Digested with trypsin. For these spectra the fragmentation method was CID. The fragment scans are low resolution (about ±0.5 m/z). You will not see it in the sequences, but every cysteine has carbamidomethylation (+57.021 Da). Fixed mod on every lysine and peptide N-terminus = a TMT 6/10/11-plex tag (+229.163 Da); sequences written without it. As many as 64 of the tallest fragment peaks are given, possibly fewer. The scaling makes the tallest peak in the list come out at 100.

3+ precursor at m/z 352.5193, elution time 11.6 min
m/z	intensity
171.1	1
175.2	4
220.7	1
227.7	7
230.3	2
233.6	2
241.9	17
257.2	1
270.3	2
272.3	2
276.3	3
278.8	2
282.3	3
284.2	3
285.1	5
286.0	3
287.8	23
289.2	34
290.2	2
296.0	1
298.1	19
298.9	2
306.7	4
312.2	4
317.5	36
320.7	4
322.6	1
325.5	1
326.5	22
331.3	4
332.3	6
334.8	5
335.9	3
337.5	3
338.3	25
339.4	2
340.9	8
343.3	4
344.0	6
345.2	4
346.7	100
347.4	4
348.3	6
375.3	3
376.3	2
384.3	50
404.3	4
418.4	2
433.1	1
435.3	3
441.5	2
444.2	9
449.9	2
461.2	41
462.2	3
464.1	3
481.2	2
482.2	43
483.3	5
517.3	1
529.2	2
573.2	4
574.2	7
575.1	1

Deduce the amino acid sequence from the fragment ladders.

A neutral mass of 1054.536 Da follows from the precursor at m/z 352.5193 with charge 3+.

y fragments, read from the C-terminus, starting with one water and one proton (19.018):
y1 175.2: +156.2 = R
y2 289.2: +114.0 = N
y3 404.3: +115.1 = D
y4 461.2: +56.9 = G
y5 574.2: +113.0 = L/I
Intact peptide (MH+) less the final y ion: 481.3 = a mass that would fit D + H, after taking off the terminal +229.16

Sequence with mass gaps: <481.3>LGDNR. I and L are not distinguished.

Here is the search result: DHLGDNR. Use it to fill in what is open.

[TMT6plex]-DH weighs 481.249, for the gap of 481.3.
Total: 1054.536 Da calculated, 1054.536 Da from the precursor.

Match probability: 99%
Labelled peaks: p-H2O^3+ = 346.7; b5^2+ = 384.3; b2 = 482.2; y4 = 461.2; y2 = 289.2; y5^2+ = 287.8; b4^2+ = 326.5; b3^2+ = 298.1; b2^2+ = 241.9; y4-NH3 = 444.2; y5 = 574.2; b2 iso1 = 483.3; y3 = 404.3; y1 = 175.2; y4 iso1 = 462.2; y5 iso1 = 575.1